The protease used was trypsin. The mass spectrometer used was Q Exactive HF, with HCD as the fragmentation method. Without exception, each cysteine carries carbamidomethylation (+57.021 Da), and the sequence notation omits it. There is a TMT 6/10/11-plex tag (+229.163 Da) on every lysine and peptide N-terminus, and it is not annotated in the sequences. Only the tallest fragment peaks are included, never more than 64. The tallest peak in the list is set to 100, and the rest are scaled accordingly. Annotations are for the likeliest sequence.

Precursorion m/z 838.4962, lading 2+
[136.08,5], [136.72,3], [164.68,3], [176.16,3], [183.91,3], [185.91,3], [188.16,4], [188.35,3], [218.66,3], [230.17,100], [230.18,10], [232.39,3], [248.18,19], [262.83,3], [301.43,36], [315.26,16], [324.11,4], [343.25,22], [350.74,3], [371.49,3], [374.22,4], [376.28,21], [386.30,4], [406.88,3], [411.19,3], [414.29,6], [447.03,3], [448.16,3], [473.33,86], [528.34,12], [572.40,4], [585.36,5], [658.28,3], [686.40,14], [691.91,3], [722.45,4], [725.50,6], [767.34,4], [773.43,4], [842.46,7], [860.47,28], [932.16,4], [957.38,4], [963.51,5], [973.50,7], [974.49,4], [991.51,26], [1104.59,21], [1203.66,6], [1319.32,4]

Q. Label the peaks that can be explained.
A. 230.17: tag ion; 315.26: a1; 343.25: b1; 376.28: y1; 386.30: a2; 414.29: b2; 473.33: y2; 528.34: b3; 572.40: y3; 585.36: b4; 686.40: b5; 773.43: b6; 842.46: b7-H2O; 860.47: b7; 963.51: a8; 973.50: b8-H2O; 974.49: b8-NH3; 991.51: b8; 1104.59: b9; 1203.66: b10

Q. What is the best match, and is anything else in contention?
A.
- LANGTSSMIVPK (99%)

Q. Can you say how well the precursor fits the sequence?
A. Calc. m/z 838.4945, error +2.0 ppm.

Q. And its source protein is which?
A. F-box/WD repeat-containing protein 1A (Btrc, Q3ULA2), residues 111 to 122.

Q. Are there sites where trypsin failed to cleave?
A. No site was missed.